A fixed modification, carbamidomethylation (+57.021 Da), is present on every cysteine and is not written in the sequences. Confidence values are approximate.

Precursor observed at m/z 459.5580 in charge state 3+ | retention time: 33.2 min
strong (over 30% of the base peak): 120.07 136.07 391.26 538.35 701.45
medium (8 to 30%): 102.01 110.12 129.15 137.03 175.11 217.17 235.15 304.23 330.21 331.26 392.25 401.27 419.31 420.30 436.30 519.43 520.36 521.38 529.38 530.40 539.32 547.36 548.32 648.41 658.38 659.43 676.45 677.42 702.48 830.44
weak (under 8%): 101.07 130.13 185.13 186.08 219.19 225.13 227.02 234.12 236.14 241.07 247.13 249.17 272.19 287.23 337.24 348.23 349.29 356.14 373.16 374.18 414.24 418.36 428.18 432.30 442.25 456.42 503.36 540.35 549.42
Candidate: HPLAQEYFSER
Confidence in the match: very strong
Elemental formula: C62H89N17O19 | Share of listed intensity explained: 65% | Cleavages seen: 9 of 10 | From protein: Photosensitized INA-labeled protein PHIL1 (PHIL1, A0A125YLV0) | Location: 29-39 | Taxon: Toxoplasma gondii | Measured neutral mass: 1375.652 Da
Explained peaks:
110.12: Imm-H
120.07: Imm-F
136.07: Imm-Y
175.11: y1
217.17: b2-H2O
235.15: b2
287.23: y2-NH3
304.23: y2
348.23: b3
373.16: y3-H2O
374.18: y3-NH3
391.26: y3
392.25: y3 isotope
401.27: b4-H2O
419.31: b4
529.38: b5-H2O
538.35: y4
539.32: y4 isotope
547.36: b5
658.38: b6-H2O
676.45: b6
677.42: b6 isotope
701.45: y5
702.48: y5 isotope
830.44: y6

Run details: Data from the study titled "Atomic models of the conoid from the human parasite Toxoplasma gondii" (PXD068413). In terms of species, the sample is from Toxoplasma gondii. Digest: trypsin. Which instrument? Orbitrap Eclipse. MS2 resolution: low (0.5 m/z tolerance).